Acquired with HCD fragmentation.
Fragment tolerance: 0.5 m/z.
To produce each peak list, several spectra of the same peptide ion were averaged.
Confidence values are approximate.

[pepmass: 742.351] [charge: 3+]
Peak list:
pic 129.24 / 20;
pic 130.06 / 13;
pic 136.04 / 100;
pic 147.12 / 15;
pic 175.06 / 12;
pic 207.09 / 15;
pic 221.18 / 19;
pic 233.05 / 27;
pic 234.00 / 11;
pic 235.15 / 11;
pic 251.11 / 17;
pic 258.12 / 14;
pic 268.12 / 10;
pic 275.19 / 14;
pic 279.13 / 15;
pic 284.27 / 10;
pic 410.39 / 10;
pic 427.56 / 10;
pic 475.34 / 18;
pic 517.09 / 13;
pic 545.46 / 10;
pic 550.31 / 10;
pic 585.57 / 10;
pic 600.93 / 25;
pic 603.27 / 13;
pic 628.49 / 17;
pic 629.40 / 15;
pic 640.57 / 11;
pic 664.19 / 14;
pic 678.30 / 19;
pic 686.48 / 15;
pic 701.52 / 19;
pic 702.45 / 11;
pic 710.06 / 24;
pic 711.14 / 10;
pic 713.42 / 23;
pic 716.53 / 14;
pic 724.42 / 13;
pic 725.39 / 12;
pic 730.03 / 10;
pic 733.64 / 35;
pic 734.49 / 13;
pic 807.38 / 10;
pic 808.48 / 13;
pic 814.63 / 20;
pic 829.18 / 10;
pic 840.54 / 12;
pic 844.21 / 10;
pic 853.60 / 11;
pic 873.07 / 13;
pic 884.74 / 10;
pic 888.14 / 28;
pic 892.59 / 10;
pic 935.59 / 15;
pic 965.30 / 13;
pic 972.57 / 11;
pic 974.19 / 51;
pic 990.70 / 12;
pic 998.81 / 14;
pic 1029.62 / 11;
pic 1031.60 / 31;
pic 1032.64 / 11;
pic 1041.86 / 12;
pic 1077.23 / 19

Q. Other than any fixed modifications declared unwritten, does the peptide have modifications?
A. None to report.

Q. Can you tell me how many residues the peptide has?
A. 19 residues.

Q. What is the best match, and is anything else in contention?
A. YDGDFSDVAHQHHLQSLQK, firm, 99%

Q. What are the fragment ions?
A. 147.12 is y1, 275.19 is y2, 475.34 is y4, 603.27 is y5, 716.53 is y6, 853.60 is y7, 990.70 is y8, 628.49 is y10++, 664.19 is y11++, 713.42 is y12++, 814.63 is y14++, 888.14 is y15++, 974.19 is y17++, 1031.60 is y18++, 279.13 is b2, 972.57 is y8-H2O, 545.46 is b10-H2O++, 251.11 is a2, 136.04 is imm(Y)

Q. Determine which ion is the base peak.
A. Assignment for m/z 136.04: imm(Y), i.e. the immonium ion of tyrosine.

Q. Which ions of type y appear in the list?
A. y1, y2, y4, y5, y6, y7, y8, y10, y11, y12, y14, y15, y17 and y18.

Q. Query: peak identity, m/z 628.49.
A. The peak at m/z 628.49 is y10++: the last 10 residues (HQHHLQSLQK), charge 2+.